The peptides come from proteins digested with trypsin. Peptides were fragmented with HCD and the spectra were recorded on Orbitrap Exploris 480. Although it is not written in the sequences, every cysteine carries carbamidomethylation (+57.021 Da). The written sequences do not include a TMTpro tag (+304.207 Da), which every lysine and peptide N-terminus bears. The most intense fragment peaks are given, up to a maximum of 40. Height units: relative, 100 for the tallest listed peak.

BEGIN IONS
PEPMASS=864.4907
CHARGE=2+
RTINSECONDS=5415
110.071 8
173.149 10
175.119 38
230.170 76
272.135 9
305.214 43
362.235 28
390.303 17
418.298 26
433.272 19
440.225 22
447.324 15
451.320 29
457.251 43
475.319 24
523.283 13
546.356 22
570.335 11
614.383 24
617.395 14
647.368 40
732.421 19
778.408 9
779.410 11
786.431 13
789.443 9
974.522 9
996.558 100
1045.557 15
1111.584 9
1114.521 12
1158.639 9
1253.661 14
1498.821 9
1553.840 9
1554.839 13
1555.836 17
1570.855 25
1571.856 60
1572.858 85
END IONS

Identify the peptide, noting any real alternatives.
1) GIAADGANALLPANR (prob. 99%)

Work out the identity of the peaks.
m/z 175.119: y1
m/z 272.135: y2-NH3
m/z 305.214: tag ion
m/z 362.235: b1
m/z 440.225: y4-NH3
m/z 447.324: a2
m/z 457.251: y4
m/z 475.319: b2
m/z 546.356: b3
m/z 570.335: y5
m/z 617.395: b4
m/z 732.421: b5
m/z 789.443: b6
m/z 974.522: b8
m/z 996.558: y10
m/z 1045.557: b9
m/z 1111.584: y11
m/z 1158.639: b10
m/z 1253.661: y13

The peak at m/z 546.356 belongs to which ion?
The ion at m/z 546.356 is b3, corresponding to the first 3 residues (GIA), charge 1+.